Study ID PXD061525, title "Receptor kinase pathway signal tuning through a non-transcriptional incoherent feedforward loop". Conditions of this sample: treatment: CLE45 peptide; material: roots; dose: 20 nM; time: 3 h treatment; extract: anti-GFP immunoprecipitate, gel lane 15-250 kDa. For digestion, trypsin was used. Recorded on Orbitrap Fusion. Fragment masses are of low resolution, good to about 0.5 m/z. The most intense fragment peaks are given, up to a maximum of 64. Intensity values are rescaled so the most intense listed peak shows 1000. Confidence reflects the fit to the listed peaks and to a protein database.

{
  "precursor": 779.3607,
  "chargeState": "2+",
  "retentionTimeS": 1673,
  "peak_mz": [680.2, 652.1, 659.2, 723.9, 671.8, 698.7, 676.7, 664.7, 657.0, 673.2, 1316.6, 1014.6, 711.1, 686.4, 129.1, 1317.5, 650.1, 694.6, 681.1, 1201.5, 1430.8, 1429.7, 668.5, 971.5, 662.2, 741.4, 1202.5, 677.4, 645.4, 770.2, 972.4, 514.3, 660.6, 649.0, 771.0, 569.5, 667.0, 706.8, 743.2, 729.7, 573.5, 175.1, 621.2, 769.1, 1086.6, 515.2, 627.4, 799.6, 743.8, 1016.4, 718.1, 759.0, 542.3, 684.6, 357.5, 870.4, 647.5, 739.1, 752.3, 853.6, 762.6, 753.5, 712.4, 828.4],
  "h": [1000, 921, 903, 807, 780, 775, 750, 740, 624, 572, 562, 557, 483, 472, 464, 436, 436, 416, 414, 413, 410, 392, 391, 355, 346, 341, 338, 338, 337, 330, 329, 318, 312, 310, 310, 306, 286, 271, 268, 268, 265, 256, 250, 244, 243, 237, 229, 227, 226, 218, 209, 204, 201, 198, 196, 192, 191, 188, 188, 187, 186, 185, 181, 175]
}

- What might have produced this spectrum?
  KLDDDTENLSHDR, probability 0.99

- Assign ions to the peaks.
  175.1 -> y1, 357.5 -> b3, 514.3 -> y4, 627.4 -> y5, 659.2 -> y11^2, 741.4 -> y6, 770.2 -> p-H2O^2, 870.4 -> y7, 971.5 -> y8, 1086.6 -> y9, 1201.5 -> y10, 1202.5 -> y10 M+1, 1316.6 -> y11, 1317.5 -> y11 M+1, 1429.7 -> y12, 1430.8 -> y12 M+1

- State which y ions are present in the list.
  y1, y4, y5, y6, y7, y8, y9, y10, y11 and y12.